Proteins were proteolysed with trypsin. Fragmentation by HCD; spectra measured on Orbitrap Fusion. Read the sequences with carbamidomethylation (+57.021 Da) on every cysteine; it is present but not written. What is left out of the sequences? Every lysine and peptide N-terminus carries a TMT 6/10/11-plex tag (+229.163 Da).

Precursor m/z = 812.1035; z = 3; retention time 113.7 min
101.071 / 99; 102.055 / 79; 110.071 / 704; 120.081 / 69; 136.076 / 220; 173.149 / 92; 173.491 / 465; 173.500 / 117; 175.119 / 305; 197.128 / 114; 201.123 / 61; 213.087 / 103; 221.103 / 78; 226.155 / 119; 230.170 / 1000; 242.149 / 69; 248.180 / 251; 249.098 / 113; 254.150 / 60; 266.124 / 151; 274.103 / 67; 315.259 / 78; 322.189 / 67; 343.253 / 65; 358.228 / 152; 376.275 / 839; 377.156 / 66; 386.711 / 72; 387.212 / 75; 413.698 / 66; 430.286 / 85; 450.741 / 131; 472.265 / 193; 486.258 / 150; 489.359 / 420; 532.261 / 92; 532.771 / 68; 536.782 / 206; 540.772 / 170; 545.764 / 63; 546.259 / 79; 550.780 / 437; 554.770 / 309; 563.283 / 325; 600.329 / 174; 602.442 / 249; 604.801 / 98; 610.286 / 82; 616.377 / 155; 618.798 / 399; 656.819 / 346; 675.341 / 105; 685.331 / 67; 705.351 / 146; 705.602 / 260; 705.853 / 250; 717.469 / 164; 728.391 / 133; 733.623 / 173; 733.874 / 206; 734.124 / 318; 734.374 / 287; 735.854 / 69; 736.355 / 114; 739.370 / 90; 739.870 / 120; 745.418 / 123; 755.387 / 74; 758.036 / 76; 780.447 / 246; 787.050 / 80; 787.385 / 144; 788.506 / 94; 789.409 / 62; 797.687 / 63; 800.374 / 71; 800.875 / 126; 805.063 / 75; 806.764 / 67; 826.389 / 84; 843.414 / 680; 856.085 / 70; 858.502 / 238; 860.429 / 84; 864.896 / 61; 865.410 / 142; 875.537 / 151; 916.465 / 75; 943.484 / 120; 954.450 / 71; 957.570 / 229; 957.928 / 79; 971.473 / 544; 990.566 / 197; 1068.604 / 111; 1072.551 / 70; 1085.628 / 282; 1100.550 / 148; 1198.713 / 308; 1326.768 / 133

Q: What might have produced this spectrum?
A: QNQQDQHQIQVLEQSILR
Conf.: 0.99

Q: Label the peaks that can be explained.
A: 101.071 imm(Q), 102.055 imm(E), 110.071 imm(H), 175.119 y1, 230.170 whole tag, 358.228 b1, 545.764 b7-H2O 2+, 546.259 b7-NH3 2+, 554.770 b7 2+, 600.329 b3, 610.286 b8-NH3 2+, 616.377 y5, 618.798 b8 2+, 675.341 b9 2+, 728.391 b4, 739.370 b10 2+, 739.870 b10 2+ 13C, 745.418 y6, 826.389 b5-NH3, 843.414 b5, 858.502 y7, 943.484 a6, 954.450 b6-NH3, 957.570 y8, 971.473 b6, 1068.604 y9-NH3, 1085.628 y9, 1198.713 y10, 1326.768 y11